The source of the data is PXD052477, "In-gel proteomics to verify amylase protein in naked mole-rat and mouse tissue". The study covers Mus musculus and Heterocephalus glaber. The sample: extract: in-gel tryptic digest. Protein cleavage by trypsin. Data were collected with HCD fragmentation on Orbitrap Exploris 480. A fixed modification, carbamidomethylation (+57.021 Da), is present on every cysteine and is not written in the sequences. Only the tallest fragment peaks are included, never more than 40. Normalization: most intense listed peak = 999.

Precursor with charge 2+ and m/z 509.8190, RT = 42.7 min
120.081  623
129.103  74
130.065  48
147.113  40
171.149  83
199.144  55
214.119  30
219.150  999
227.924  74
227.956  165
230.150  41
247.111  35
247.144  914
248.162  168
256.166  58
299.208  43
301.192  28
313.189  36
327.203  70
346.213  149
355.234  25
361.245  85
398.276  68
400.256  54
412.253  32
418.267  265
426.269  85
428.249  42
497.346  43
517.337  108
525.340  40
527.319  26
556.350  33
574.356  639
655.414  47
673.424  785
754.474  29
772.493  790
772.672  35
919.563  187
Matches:
- VFVVGVGLTK, probability 99%
Elemental formula: C49H83N11O12; Calculated mass: 1017.6223 Da; Precursor mass error: +1.2 ppm; Explained intensity: 89%; Protein: Sterol carrier protein 2 (SCP2, A0A0P6K6W4); Species: Heterocephalus glaber; Stretches of unproven order: none
Ion assignments:
147.113 → y1+
248.162 → y2+
361.245 → y3+
418.267 → y4+
517.337 → y5+
574.356 → y6+
673.424 → y7+
772.493 → y8+
919.563 → y9+
247.144 → b2+
346.213 → b3+
129.103 → y1-H2O+
230.150 → y2-H2O+
400.256 → y4-H2O+
556.350 → y6-H2O+
655.414 → y7-H2O+
219.150 → a2+
171.149 → int VV-CO
199.144 → int VV
214.119 → int GVG
256.166 → int VVG
313.189 → int VGVG
327.203 → int GVGL
355.234 → int VVGV
120.081 → Imm-F